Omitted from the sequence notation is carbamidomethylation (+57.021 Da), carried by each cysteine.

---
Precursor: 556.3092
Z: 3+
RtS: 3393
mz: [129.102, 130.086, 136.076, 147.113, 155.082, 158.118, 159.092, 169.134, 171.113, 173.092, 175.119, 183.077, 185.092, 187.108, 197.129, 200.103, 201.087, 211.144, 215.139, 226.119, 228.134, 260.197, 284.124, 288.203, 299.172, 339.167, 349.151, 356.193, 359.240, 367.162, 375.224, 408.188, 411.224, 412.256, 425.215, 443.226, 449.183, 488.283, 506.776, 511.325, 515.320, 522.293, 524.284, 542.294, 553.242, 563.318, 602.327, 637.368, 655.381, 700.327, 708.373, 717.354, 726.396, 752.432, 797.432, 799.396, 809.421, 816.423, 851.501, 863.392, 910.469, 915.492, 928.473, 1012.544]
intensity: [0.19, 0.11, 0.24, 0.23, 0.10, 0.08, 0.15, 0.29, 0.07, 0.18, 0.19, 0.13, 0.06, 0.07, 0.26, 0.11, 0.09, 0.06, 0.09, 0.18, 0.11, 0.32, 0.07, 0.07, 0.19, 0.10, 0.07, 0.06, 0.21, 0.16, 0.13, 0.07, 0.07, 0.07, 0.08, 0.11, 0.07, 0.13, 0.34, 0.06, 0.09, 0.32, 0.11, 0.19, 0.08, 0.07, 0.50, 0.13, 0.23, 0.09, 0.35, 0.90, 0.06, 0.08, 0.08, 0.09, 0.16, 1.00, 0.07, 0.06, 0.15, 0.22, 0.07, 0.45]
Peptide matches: {"GSVQAVLPVVDNEAIR": "99%"}
Modifications: none; Elemental formula: C72H123N21O24; Calculated monoisotopic mass: 1665.9050 Da; Backbone bonds with an ion: 11 of 15; Protein match: Carboxy-terminal-processing protease (prc2, A0AA86DYI4); Location: 321-336; Organism: Sulfurospirillum multivorans
Interpreted peaks: y1 (175.119), y2 (288.203), y3 (359.240), y4 (488.283), y5 (602.327), y6 (717.354), y7 (816.423), y8 (915.492), y9 (1012.544), y9 2+ (506.776), y10 2+ (563.318), b5 (443.226), b6 (542.294), b7 (655.381), b8 (752.432), b9 (851.501), y6-NH3 (700.327), y7-NH3 (799.396), b3-H2O (226.119), b5-H2O (425.215), b6-H2O (524.284), b7-H2O (637.368), internal PV-CO (169.134), internal AV (171.113), internal EA-CO (173.092), internal EA-H2O (183.077), internal SV (187.108), internal PV (197.129), internal QA (200.103), internal EA (201.087), internal LP (211.144), internal VQ (228.134), internal VQA (299.172), internal PVVD (411.224), internal QAVL (412.256)

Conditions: Organisms in this study: Sulfurospirillum multivorans and Sulfurospirillum cavolei NBRC 109482. Sample conditions: material: cells; extract: crude extract, short SDS gel cleanup. Protease: trypsin. Tandem mass spectra were obtained on Orbitrap Fusion by means of HCD fragmentation.